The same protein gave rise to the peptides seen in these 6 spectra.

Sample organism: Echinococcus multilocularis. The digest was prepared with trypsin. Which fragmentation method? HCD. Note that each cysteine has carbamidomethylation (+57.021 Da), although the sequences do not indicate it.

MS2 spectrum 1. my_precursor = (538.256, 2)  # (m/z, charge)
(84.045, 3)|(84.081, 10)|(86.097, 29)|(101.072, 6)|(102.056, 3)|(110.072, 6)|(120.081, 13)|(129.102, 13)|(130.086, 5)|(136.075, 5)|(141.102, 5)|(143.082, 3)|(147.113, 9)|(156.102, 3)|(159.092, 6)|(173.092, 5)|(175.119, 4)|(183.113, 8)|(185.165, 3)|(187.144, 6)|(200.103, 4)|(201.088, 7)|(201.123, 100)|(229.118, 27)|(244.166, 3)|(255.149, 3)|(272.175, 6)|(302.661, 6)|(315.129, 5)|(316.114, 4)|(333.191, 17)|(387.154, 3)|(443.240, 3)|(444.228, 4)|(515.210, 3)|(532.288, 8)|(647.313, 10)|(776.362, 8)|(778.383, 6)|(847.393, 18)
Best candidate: DLAEDAQWK 99%
Fragment ions: 147.113: y1; 333.191: y2; 532.288: y4; 647.313: y5; 776.362: y6; 847.393: y7; 229.118: b2; 129.102: y1-H2O; 130.086: y1-NH3; 443.240: y3-H2O; 444.228: y3-NH3; 201.123: a2; 173.092: int. AE-CO; 200.103: int. AQ; 201.088: int. AE; 315.129: int. DAQ; 316.114: int. AED; 387.154: int. AEDA; 84.045: imm E-H2O; 84.081: imm K-NH3; 86.097: imm L/I; 101.072: imm Q; 102.056: imm E; 159.092: imm W

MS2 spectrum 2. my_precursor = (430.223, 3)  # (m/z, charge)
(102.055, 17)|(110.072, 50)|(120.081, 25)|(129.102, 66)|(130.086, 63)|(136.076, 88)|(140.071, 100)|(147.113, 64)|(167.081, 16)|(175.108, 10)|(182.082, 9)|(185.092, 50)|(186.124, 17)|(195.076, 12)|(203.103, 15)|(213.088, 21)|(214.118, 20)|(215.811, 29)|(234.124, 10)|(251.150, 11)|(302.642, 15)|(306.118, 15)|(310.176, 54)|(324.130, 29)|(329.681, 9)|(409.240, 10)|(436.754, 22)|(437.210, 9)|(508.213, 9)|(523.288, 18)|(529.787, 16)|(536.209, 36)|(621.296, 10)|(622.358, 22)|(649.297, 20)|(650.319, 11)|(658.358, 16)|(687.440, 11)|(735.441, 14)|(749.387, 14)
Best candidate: ETGEHLVNVYK 99%
Fragment ions: 147.113: y1; 310.176: y2; 523.288: y4; 622.358: y5; 735.441: y6; 436.754: y7++; 529.787: y9++; 129.102: y1-H2O; 130.086: y1-NH3; 213.088: b2-H2O; 536.209: b5-H2O; 649.297: b6-H2O; 102.055: a1; 203.103: a2; 186.124: int. VN-CO; 214.118: int. VN; 251.150: int. HL; 306.118: int. GEH-H2O; 324.130: int. GEH; 110.072: imm H; 136.076: imm Y

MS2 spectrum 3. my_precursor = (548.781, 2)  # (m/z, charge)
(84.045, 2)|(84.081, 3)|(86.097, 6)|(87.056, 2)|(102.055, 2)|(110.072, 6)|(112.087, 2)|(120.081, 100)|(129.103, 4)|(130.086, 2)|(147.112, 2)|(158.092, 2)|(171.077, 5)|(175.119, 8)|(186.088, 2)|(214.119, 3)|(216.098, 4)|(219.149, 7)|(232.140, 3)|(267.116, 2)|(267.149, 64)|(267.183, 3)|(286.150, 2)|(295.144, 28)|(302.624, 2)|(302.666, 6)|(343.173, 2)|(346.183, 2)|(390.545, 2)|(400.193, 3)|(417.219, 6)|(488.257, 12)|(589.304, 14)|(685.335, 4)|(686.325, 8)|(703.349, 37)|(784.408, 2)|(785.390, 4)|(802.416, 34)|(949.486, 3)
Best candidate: FFVNTANAGR 99%
Fragment ions: 175.119: y1; 232.140: y2; 417.219: y4; 488.257: y5; 589.304: y6; 703.349: y7; 802.416: y8; 949.486: y9; 295.144: b2; 158.092: y1-NH3; 286.150: y3-NH3; 400.193: y4-NH3; 685.335: y7-H2O; 686.325: y7-NH3; 343.173: y7-H2O++; 784.408: y8-H2O; 785.390: y8-NH3; 267.149: a2; 186.088: int. AN; 214.119: int. VN; 216.098: int. NT; 87.056: imm N; 112.087: imm R-NH3; 120.081: imm F

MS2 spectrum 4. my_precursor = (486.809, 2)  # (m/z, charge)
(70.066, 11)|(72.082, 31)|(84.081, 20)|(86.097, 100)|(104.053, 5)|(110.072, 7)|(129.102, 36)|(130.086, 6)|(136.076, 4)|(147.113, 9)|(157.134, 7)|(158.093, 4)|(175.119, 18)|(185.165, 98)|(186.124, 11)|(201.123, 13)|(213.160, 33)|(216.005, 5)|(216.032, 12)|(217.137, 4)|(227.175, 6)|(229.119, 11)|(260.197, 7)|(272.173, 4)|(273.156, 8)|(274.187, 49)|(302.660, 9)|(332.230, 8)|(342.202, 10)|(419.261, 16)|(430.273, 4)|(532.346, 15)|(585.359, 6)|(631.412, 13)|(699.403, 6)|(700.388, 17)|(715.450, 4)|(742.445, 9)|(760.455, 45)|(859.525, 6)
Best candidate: LVEVLSGKK 99%
Fragment ions: 147.113: y1; 332.230: y3; 419.261: y4; 532.346: y5; 631.412: y6; 760.455: y7; 859.525: y8; 213.160: b2; 342.202: b3; 129.102: y1-H2O; 130.086: y1-NH3; 742.445: y7-H2O; 185.165: a2; 186.124: int. GK; 201.123: int. LS; 229.119: int. VE; 273.156: int. SGK; 72.082: imm V; 84.081: imm K-NH3; 86.097: imm L/I

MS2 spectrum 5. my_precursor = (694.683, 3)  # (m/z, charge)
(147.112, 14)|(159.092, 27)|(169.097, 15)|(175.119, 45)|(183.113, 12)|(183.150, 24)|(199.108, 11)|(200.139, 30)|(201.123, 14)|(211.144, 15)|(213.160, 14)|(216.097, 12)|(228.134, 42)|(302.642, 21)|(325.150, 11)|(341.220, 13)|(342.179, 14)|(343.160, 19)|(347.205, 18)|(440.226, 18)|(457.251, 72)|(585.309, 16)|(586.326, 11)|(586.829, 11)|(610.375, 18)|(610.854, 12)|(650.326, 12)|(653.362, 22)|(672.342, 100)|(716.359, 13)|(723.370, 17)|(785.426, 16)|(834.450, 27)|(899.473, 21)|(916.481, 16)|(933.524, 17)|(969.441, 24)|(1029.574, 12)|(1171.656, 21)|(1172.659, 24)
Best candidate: TPTYFIMDLTNISQPANR 99%
Fragment ions: 175.119: y1; 457.251: y4; 585.309: y5; 672.342: y6; 785.426: y7; 899.473: y8; 199.108: b2; 723.370: b6; 969.441: b8; 440.226: y4-NH3

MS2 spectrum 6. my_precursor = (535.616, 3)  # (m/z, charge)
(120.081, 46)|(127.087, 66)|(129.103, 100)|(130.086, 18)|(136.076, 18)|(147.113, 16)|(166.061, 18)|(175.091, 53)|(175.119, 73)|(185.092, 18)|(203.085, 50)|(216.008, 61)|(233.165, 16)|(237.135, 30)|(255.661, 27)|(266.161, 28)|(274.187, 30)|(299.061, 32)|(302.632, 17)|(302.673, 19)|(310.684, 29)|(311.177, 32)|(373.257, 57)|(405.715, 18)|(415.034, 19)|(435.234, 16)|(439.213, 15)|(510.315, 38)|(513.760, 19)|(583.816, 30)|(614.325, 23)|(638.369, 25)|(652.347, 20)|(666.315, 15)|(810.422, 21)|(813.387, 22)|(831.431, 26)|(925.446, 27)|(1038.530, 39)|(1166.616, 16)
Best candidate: AMVHKLDGDQHVVR 99%
Fragment ions: 175.119: y1; 274.187: y2; 373.257: y3; 510.315: y4; 255.661: y4++; 638.369: y5; 810.422: y7; 405.715: y7++; 925.446: y8; 1038.530: y9; 583.816: y10++; 652.347: y11++; 435.234: y11+++; 203.085: b2; 439.213: b4; 311.177: y5-NH3++; 175.091: a2; 237.135: int. VH; 266.161: int. HK

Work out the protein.
Filamin (EmuJ_000859700, A0A068YFL8).